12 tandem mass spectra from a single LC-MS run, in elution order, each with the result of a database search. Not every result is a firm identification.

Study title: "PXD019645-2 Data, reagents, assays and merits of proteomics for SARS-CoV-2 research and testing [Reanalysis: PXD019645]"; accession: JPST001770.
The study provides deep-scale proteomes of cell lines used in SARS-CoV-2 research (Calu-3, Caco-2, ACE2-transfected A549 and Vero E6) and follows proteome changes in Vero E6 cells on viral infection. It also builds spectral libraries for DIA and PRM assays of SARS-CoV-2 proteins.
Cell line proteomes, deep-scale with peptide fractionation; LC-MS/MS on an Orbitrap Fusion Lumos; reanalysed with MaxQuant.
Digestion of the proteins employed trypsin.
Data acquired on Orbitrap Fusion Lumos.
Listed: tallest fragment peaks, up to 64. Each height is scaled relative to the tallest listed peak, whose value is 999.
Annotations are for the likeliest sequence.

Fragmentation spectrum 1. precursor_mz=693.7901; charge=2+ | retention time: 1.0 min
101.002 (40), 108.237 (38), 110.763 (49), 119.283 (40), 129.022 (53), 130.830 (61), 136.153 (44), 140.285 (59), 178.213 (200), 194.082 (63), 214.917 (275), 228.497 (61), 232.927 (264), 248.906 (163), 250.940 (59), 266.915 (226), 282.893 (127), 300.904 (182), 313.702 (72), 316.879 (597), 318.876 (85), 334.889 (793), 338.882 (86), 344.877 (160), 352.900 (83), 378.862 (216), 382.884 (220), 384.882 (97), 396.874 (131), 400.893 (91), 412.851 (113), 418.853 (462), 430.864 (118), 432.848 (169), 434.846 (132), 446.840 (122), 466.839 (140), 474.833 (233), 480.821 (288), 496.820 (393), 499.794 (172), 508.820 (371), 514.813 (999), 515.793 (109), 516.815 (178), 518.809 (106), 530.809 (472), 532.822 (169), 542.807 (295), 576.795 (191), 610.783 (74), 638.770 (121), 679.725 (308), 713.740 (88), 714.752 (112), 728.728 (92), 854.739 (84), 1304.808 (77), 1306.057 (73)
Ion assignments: none made
Likeliest peptide: no reliable match

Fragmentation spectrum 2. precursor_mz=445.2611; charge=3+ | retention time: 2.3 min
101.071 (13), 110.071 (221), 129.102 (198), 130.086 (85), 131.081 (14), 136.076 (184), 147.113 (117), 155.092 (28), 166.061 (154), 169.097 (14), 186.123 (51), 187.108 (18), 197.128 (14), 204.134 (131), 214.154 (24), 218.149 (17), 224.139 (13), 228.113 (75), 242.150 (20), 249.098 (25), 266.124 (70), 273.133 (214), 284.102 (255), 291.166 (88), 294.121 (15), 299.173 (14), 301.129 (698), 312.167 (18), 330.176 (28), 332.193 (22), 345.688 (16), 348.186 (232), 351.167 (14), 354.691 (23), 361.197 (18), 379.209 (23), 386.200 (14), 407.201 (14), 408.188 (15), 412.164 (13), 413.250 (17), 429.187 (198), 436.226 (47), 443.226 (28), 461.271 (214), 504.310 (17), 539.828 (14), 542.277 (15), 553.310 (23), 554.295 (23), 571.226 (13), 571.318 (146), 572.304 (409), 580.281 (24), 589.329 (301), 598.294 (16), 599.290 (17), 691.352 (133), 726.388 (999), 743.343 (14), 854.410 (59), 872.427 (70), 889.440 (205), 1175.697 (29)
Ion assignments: none made
Likeliest peptide: no confident match

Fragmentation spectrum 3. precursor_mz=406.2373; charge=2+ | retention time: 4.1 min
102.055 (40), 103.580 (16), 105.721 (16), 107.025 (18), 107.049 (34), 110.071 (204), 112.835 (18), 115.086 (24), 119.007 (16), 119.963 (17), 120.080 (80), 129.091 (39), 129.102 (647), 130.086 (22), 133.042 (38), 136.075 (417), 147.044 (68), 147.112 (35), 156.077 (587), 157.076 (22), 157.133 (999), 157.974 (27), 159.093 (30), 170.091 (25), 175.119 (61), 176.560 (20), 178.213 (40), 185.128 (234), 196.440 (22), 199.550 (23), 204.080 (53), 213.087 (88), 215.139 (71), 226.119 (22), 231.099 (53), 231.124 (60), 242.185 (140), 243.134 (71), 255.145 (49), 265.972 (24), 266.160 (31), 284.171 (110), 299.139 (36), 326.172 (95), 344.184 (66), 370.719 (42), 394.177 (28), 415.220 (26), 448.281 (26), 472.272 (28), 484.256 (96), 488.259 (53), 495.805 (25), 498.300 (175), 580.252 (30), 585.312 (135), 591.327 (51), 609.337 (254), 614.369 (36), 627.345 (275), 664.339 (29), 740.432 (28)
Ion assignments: y1+ +H 156.08 | y2+ +K 284.17 | y4+ +TL 498.30 | y5+ +E 627.35 | y6+ +L 740.43 | y6++ 370.72 | b2+ +AL 185.13 | b4+ +ET 415.22 | y2-H2O+ 266.16 | y5-H2O+ 609.34 | a2+ 157.13 | internal-ET-H2O 213.09 | internal-TL 215.14 | internal-ET 231.10 | internal-LK 242.19 | internal-LE 243.13 | internal-LET-H2O 326.17 | internal-LET 344.18 | internal-ETLK 472.27 | E immonium 102.06 | H immonium 110.07
Likeliest peptide: ALETLKH (0.98)
Modified residues: none; Calculated mass: 810.4600 Da; Backbone bonds with an ion: 6 of 6; Residues the ladder does not order: none

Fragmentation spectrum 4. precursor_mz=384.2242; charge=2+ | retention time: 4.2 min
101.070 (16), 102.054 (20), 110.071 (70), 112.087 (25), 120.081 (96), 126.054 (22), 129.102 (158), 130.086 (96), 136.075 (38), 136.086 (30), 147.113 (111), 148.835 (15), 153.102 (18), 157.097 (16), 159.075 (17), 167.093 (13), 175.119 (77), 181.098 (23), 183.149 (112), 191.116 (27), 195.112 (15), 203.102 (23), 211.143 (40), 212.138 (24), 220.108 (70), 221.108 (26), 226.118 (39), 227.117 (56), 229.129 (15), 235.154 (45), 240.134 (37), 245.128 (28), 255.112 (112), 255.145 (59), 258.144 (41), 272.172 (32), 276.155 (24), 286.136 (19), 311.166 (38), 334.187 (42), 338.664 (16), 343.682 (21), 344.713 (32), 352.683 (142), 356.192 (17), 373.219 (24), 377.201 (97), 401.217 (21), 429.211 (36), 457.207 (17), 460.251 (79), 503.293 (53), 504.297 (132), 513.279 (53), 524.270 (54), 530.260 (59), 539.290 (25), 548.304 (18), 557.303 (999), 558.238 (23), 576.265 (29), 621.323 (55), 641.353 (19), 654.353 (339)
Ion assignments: y1+ +R 175.12 | y2+ +P 272.17 | y3+ +T 373.22 | y4+ +S 460.25 | y5+ +P 557.30 | y6+ +P 654.35 | b2+ +IP 211.14 | y2-NH3+ 255.15 | y3-NH3+ 356.19 | y5-H2O+ 539.29 | a2+ 183.15 | internal-PP 195.11 | R-NH3 immonium 112.09
Likeliest peptide: IPPSTPR (0.95)
Modified residues: none; Calculated mass: 766.4337 Da; Backbone bonds with an ion: 6 of 6; Residues the ladder does not order: none

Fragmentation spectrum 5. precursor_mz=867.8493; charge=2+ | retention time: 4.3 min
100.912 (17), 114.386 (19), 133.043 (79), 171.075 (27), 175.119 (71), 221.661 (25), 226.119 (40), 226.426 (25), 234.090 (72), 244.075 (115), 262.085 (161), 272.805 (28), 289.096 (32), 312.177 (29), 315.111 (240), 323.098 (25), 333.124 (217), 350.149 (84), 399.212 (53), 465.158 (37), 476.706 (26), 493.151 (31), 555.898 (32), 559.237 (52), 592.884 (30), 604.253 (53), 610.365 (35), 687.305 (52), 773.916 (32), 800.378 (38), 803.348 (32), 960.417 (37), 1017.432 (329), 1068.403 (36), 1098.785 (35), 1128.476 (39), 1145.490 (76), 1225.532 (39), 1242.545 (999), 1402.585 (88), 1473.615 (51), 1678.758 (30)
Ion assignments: y1+ +R 175.12 | y2+ +H 312.18 | y3+ +S 399.21 | y4+ +C(+57.02) 559.24 | y5+ +Q 687.31 | y6+ +L 800.38 | y7+ +C(+57.02) 960.42 | y8+ +G 1017.43 | y9+ +Q 1145.49 | y10+ +P 1242.55 | y11+ +C(+57.02) 1402.59 | y12+ +A 1473.62 | b2+ +C(+57.02)T 262.09 | b3+ +A 333.12 | b4+ +C(+57.02) 493.15 | y9-NH3+ 1128.48 | y10-NH3+ 1225.53 | b2-H2O+ 244.08 | b3-H2O+ 315.11 | a1+ 133.04 | a2+ 234.09 | a4+ 465.16 | internal-PQ 226.12 | internal-QC(+57.02) 289.10
Likeliest peptide: C(+57.02)TAC(+57.02)PQGC(+57.02)LQC(+57.02)SHR (0.99)
Modified residues: carbamidomethylation on C1, carbamidomethylation on C4, carbamidomethylation on C8 and carbamidomethylation on C11; Calculated mass: 1733.6854 Da; Backbone bonds with an ion: 12 of 13; Residues the ladder does not order: C1-T2

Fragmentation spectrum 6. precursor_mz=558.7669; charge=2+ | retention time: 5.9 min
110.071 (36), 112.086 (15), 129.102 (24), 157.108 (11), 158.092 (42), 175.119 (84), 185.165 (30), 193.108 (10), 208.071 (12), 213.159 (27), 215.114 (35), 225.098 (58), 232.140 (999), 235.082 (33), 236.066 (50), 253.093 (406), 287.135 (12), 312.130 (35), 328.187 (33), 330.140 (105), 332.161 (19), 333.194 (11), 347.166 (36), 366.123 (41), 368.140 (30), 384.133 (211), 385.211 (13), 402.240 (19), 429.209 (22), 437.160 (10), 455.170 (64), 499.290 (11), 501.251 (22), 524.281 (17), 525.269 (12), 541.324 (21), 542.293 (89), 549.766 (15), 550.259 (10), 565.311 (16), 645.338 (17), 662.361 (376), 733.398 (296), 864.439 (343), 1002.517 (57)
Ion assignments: y1+ +R 175.12 | y2+ +G 232.14 | y5+ +YAV 565.31 | y6+ +P 662.36 | y7+ +A 733.40 | y8+ +M 864.44 | y9++ +H 501.25 | b2+ +DH 253.09 | b3+ +M 384.13 | b4+ +A 455.17 | y1-H2O+ 157.11 | y1-NH3+ 158.09 | y2-NH3+ 215.11 | y6-NH3+ 645.34 | b2-H2O+ 235.08 | b3-H2O+ 366.12 | b4-H2O+ 437.16 | a2+ 225.10 | precursor-H2O++ 549.77 | internal-APY 332.16 | H immonium 110.07 | R-NH3 immonium 112.09
Likeliest peptide: DHMAPYAVGR (0.99)
Modified residues: none; Calculated mass: 1115.5182 Da; Backbone bonds with an ion: 7 of 9; Residues the ladder does not order: Y6-V8

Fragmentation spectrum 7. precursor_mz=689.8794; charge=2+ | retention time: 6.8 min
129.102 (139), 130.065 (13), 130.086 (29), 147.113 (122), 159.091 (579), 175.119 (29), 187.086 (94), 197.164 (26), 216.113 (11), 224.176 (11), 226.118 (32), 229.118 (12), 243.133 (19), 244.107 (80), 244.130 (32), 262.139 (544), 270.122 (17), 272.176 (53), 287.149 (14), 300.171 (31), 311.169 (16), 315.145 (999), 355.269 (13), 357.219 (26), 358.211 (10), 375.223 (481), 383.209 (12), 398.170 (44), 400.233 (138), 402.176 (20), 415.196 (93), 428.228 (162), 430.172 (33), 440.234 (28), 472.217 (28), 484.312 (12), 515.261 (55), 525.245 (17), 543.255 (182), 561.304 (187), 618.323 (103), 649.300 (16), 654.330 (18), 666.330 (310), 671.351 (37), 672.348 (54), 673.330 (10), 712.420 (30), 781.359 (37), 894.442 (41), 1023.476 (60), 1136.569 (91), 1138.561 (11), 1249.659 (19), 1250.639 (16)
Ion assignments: none made
Likeliest peptide: no confident match

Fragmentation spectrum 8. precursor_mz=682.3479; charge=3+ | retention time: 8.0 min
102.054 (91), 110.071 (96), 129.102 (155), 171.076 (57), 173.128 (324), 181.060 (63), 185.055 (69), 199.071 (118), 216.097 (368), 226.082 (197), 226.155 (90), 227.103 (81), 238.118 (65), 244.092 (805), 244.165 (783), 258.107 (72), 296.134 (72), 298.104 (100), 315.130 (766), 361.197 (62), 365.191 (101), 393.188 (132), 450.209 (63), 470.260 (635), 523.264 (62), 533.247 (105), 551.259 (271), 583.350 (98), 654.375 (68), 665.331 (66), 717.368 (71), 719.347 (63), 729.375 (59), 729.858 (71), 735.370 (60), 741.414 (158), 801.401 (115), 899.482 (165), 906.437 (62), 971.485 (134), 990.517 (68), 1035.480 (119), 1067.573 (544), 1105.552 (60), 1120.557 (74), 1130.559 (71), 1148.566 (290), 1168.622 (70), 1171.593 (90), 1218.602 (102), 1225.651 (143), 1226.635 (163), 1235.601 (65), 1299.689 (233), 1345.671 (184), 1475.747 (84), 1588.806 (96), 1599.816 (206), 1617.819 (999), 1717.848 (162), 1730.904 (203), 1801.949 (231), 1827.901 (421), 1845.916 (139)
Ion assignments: y2+ +PK 244.17 | y4+ +PE 470.26 | y5+ +L 583.35 | y6+ +A 654.38 | y7+ +S 741.41 | y9+ +SA 899.48 | y11+ +PA 1067.57 | y12+ +T 1168.62 | y13+ +G 1225.65 | y15++ +AH 717.37 | y17+ +PS 1617.82 | y18+ +L 1730.90 | y19+ +A 1801.95 | b2+ +NE 244.09 | b3+ +A 315.13 | y1-H2O+ 129.10 | y2-H2O+ 226.16 | y14-NH3+ 1345.67 | y17-H2O+ 1599.82 | b2-H2O+ 226.08 | b3-NH3+ 298.10 | b7-H2O+ 665.33 | a2+ 216.10 | internal-PE 227.10 | internal-SAH 296.13 | internal-PSAH 393.19 | internal-PSAHG 450.21 | internal-PSAHGT 551.26 | E immonium 102.05 | H immonium 110.07
Likeliest peptide: NEALPSAHGTPASASALPEPK (0.99)
Modified residues: none; Calculated mass: 2044.0225 Da; Backbone bonds with an ion: 13 of 20; Residues the ladder does not order: N1-E2, P5-S6, A7-H8, P11-A12, S13-A14, P18-E19, P20-K21

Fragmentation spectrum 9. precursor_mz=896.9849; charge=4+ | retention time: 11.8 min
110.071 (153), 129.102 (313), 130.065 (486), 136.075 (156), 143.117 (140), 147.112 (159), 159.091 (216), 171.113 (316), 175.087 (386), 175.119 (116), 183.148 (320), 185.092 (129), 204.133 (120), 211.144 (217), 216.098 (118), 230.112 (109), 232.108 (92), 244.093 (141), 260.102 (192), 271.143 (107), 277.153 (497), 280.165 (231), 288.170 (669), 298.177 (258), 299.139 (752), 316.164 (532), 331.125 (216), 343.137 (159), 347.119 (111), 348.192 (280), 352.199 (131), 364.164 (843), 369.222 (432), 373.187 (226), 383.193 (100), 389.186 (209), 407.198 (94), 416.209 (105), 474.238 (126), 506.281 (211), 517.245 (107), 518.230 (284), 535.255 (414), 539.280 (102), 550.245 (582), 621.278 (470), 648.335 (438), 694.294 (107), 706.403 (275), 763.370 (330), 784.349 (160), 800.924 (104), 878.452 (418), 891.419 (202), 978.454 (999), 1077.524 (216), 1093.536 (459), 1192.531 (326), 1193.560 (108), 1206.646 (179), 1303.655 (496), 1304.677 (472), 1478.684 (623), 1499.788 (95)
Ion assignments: y1+ +R 175.12 | y3+ +PP 369.22 | y4+ +H 506.28 | y6+ +LS 706.40 | y8+ +GD 878.45 | y10+ +SQ 1093.54 | y11+ +L 1206.65 | y12+ +P 1303.66 | y14+ +PV 1499.79 | y15++ +T 800.92 | b2+ +VA 171.11 | y3-NH3+ 352.20 | a2+ 143.12 | H immonium 110.07
Likeliest peptide: VASPLSPTSLTHTSRPPAALTPVPLSQGDLSHPPR (0.90)
Modified residues: none; Calculated mass: 3583.9111 Da; Backbone bonds with an ion: 11 of 34; Residues the ladder does not order: V1-A2, S3-L20, P22-V23, S26-Q27, G28-D29, L30-S31

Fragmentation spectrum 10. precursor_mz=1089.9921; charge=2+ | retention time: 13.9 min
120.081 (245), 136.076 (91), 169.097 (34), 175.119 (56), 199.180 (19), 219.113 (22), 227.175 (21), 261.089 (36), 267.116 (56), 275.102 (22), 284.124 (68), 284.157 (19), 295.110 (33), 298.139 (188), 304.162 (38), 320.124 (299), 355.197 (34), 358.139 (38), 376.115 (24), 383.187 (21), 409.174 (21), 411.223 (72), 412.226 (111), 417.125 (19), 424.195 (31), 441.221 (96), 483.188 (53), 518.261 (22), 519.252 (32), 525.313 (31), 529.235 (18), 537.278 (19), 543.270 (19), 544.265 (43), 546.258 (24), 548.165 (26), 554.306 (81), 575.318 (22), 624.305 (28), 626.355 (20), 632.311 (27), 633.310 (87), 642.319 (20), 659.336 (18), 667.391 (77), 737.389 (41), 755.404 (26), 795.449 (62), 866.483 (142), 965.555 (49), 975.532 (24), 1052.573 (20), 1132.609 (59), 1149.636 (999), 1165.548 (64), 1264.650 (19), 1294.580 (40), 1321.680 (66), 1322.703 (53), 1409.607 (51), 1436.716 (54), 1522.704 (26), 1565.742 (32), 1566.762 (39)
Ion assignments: y1+ +R 175.12 | y2+ +E 304.16 | y3+ +H 441.22 | y4+ +L 554.31 | y5+ +L 667.39 | y6+ +Q 795.45 | y7+ +A 866.48 | y8+ +V 965.56 | y9+ +S 1052.57 | y10+ +P 1149.64 | y10++ 575.32 | y11+ +D 1264.65 | y12+ +G 1321.68 | y13+ +D 1436.72 | y14+ +E 1565.74 | b3+ +DGF 320.12 | b4+ +Y 483.19 | y3-NH3+ 424.20 | y4-NH3+ 537.28 | y10-NH3+ 1132.61 | internal-LL-CO 199.18 | internal-LL 227.18 | internal-ME 261.09 | internal-YM-CO 267.12 | internal-PSV 284.16 | internal-YM 295.11 | internal-PSVA 355.20 | internal-MED 376.12 | internal-EDGD 417.13 | F immonium 120.08 | Y immonium 136.08
Likeliest peptide: DGFYMEDGDPSVAQLLHER (0.99)
Modified residues: none; Calculated mass: 2177.9688 Da; Backbone bonds with an ion: 16 of 18; Residues the ladder does not order: D1-F3

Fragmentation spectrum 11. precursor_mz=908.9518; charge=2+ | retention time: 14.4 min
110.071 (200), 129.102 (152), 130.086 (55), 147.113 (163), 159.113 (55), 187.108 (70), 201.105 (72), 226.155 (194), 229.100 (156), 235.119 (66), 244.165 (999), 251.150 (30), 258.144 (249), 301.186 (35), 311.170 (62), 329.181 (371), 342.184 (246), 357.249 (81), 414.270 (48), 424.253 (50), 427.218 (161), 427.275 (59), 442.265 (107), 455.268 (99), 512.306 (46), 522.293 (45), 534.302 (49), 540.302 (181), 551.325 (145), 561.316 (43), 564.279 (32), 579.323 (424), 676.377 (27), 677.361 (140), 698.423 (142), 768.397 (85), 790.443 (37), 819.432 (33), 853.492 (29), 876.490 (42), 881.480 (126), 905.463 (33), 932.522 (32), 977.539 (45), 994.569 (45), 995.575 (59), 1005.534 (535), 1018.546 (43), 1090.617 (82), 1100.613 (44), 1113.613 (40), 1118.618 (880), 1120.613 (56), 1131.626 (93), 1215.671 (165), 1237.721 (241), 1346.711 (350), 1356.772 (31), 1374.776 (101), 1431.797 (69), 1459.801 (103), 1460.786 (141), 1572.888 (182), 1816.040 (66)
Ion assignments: none made
Likeliest peptide: unknown

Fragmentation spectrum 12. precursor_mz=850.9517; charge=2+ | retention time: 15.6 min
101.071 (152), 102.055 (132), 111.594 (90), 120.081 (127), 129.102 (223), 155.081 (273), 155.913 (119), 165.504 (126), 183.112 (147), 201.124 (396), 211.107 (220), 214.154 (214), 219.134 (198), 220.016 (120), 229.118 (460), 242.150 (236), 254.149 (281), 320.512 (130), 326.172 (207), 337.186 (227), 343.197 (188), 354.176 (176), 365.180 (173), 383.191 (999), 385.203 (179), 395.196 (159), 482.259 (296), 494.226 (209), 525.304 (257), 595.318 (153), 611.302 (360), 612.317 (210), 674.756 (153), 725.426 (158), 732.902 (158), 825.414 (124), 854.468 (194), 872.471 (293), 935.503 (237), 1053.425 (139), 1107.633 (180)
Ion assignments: none made
Likeliest peptide: no peptide assigned